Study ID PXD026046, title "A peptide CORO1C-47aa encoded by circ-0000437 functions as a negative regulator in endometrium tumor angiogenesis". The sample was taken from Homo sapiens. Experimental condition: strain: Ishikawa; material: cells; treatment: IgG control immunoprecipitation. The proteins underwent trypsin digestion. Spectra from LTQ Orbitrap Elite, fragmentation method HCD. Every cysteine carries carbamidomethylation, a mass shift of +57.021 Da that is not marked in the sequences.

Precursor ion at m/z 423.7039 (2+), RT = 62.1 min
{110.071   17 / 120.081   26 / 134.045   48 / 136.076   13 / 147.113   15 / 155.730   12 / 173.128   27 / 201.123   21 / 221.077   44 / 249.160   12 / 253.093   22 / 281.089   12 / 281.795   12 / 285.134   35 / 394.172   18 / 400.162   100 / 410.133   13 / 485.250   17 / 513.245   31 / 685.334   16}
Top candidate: FHDIISD
Estimated confidence: 98%
Monoisotopic mass: 845.3919 Da | Precursor error: +1.6 ppm | Backbone bonds with an ion: 5 of 6 | Protein's organism: Homo sapiens | Precursor neutral mass: 845.393 Da | Termini: one end was not made by the enzyme | Stretches of unproven order: F1-H2
Identified fragments:
b3	400.16
y1	134.05
y2	221.08
b2	285.13
b4	513.25
internal IS-CO	173.13
imm. F	120.08
internal HD	253.09
internal IS	201.12
imm. H	110.07
a4	485.25